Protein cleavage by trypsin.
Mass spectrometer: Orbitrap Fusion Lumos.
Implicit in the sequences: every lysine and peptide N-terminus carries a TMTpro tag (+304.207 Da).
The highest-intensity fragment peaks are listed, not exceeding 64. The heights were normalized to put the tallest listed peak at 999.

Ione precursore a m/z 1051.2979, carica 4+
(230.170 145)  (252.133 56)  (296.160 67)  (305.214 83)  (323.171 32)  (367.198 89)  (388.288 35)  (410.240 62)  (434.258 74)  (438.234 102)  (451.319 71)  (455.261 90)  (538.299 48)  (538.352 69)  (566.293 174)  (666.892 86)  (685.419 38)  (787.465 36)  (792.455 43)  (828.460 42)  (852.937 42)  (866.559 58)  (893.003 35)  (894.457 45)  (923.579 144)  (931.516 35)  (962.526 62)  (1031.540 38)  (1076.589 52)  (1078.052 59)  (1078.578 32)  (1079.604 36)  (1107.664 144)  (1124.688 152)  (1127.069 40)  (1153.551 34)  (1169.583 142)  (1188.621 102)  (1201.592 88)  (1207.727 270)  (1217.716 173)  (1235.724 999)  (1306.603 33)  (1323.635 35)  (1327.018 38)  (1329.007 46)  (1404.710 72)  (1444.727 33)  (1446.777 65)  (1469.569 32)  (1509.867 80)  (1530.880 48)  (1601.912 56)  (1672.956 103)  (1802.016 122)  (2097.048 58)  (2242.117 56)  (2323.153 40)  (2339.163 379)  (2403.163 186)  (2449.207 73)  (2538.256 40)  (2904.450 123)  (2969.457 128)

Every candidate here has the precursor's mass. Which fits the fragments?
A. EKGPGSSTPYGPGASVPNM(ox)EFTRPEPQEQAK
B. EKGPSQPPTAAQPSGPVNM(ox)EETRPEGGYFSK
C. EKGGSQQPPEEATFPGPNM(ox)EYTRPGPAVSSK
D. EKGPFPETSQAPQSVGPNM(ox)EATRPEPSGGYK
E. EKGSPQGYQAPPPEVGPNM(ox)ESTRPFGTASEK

Choice B (EKGPSQPPTAAQPSGPVNM(ox)EETRPEGGYFSK). Count of matched b and y ions: 4 for A, 15 for B, 5 for C, 4 for D and 6 for E.

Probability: 0.99
What each peak is: 296.160: internal PPT, 305.214: tag ion, 323.171: internal QPP, 367.198: internal PPTA, 434.258: b1, 438.234: internal PPTAA, 451.319: y1, 538.352: y2, 566.293: internal PPTAAQ, 666.892: b7²⁺, 685.419: y3, 792.455: b10-H2O²⁺, 828.460: b11-NH3²⁺, 866.559: b2, 923.579: b3, 962.526: y6, 1107.664: b5, 1169.583: y19-CH4SO²⁺, 1188.621: y8, 1201.592: y19²⁺, 1207.727: a6, 1217.716: b6-H2O, 1235.724: b6, 1530.880: b9, 1601.912: b10, 1672.956: b11, 2097.048: y16-CH4SO